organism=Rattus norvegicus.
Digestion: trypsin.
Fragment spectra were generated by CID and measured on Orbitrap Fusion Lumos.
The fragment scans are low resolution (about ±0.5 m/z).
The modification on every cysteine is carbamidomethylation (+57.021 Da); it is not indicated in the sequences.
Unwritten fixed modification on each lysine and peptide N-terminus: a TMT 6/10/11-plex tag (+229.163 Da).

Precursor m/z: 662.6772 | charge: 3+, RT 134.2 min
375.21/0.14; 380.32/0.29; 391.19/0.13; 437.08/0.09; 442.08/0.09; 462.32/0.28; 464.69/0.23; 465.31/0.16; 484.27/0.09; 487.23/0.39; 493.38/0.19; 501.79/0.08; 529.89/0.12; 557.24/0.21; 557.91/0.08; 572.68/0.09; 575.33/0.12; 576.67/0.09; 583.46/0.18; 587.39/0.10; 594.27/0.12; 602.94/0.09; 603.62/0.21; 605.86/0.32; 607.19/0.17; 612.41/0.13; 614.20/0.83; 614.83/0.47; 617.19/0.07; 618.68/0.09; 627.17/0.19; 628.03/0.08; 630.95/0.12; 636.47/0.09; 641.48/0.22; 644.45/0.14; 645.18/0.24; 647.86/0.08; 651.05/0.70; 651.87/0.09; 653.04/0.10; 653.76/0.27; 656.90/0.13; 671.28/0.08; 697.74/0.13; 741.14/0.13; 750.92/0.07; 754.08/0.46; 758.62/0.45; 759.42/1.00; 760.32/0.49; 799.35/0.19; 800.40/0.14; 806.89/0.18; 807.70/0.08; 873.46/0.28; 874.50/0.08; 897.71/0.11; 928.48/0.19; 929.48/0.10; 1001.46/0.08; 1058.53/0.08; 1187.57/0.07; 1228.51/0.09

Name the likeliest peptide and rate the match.
AWPSQEGQNPSLSSIR - 99%

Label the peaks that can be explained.
375.21 = y3+ +SIR; 462.32 = y4+ +S; 575.33 = y5+ +L; 759.42 = y7+ +PS; 380.32 = y7++; 873.46 = y8+ +N; 1001.46 = y9+ +Q; 1058.53 = y10+ +G; 529.89 = y10++; 1187.57 = y11+ +E; 594.27 = y11++; 487.23 = b2+ +AW; 671.28 = b4+ +PS; 799.35 = b5+ +Q; 928.48 = b6+ +E; 614.20 = b9++ +GQN; 806.89 = b13++; 653.76 = b10-H2O++; 754.08 = b12-H2O++; 557.24 = b8++ or y5-H2O+; 656.90 = precursor-H2O+++; 760.32 = y7+ M+1; 874.50 = y8+ M+1; 929.48 = b6+ M+1

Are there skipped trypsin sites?
Zero.